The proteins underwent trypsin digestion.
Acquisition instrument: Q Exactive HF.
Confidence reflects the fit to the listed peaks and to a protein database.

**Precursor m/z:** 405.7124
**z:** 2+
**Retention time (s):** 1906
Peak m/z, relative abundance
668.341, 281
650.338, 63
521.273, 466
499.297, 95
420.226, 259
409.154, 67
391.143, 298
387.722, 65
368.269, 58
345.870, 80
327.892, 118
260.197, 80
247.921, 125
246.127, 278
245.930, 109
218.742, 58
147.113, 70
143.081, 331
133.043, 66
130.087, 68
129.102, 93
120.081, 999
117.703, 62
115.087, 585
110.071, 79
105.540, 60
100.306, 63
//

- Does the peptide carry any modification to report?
  Yes, the peptide carries carbamidomethylation on C5.

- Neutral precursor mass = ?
  (m/z − 1.00728) × 2 = 809.410 Da.

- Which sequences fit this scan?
  AAFTC(+57.02)IK
Probability: 99%

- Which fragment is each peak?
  {"115.087": "a2", "120.081": "imm(F)", "129.102": "y1-H2O", "130.087": "y1-NH3", "133.043": "imm(C(cam))", "143.081": "b2", "147.113": "y1", "260.197": "y2", "391.143": "internal FTC(+57.02)-H2O", "409.154": "internal FTC(+57.02)", "420.226": "y3", "521.273": "y4", "650.338": "y5-H2O", "668.341": "y5"}

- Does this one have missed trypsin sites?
  No missed sites.

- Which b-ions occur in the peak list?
  b2.